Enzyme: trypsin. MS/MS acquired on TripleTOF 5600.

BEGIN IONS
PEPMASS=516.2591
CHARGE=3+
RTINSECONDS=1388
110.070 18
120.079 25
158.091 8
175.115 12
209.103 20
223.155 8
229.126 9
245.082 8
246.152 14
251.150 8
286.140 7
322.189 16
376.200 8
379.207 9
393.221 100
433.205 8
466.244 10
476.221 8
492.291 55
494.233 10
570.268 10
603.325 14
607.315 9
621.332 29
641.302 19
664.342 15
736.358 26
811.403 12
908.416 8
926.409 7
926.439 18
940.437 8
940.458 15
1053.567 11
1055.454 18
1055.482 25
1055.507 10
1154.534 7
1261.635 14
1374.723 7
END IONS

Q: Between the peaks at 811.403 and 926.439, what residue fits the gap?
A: Observed difference: 115.036. Matching residue: aspartate (D). Residue mass: 115.027.

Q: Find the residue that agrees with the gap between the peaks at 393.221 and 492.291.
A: Gap 99.070: valine (V), residue mass 99.068.

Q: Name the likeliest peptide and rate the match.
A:
#1 DGLAHLGFDEVFAR: almost certain, 99%

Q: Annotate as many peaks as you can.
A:
  110.070 Imm-H
  120.079 Imm-F
  158.091 y1-NH3
  209.103 internal AH
  223.155 internal HL-CO
  229.126 y2-NH3
  246.152 y2
  251.150 internal HL
  286.140 b3
  376.200 y3-NH3
  379.207 internal GLAH
  393.221 y3
  433.205 y7-H2O++
  476.221 b5-H2O
  492.291 y4
  494.233 b5
  603.325 y5-H2O
  607.315 b6
  621.332 y5
  664.342 b7
  736.358 y6
  811.403 b8
  908.416 b9-H2O
  926.439 b9
  940.458 y8
  1055.482 b10
  1154.534 b11
  1261.635 y11
  1374.723 y12

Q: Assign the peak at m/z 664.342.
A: That peak, m/z 664.342, is b7: the first 7 residues (DGLAHLG), charge 1+.

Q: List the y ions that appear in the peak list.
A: y2, y3, y4, y5, y6, y8, y11 and y12.